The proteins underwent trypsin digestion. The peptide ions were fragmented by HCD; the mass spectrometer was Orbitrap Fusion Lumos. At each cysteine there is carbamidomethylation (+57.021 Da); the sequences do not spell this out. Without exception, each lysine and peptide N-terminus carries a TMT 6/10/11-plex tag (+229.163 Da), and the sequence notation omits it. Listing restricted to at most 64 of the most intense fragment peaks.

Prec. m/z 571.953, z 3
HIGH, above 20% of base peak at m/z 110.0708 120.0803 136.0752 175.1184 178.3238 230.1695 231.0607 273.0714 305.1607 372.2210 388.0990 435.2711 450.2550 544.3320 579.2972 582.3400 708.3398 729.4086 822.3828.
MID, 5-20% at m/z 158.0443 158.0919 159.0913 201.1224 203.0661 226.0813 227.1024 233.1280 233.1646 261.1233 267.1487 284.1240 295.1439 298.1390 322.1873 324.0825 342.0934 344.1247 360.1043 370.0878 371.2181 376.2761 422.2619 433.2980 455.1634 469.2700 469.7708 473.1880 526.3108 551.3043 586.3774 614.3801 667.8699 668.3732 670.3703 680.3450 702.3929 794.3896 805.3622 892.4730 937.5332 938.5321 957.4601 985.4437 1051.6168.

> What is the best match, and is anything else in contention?
GYEENYFFIFR, very high, 99%

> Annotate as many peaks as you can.
120.0803 immonium F; 136.0752 immonium Y; 158.0919 y1-NH3+; 175.1184 y1+; 230.1695 cleaved tag; 267.1487 internal FF-CO; 295.1439 internal FF; 305.1607 y2-NH3+; 322.1873 y2+; 422.2619 a2+; 435.2711 y3+; 450.2550 b2+; 551.3043 a3+; 579.2972 b3+; 582.3400 y4+; 680.3450 a4+; 708.3398 b4+; 729.4086 y5+; 794.3896 a5+; 805.3622 b5-NH3+; 822.3828 b5+; 892.4730 y6+; 985.4437 b6+

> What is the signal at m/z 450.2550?
m/z 450.2550 represents b2+, namely the first 2 residues (GY), charge 1+.

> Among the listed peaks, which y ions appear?
y1, y2, y3, y4, y5 and y6.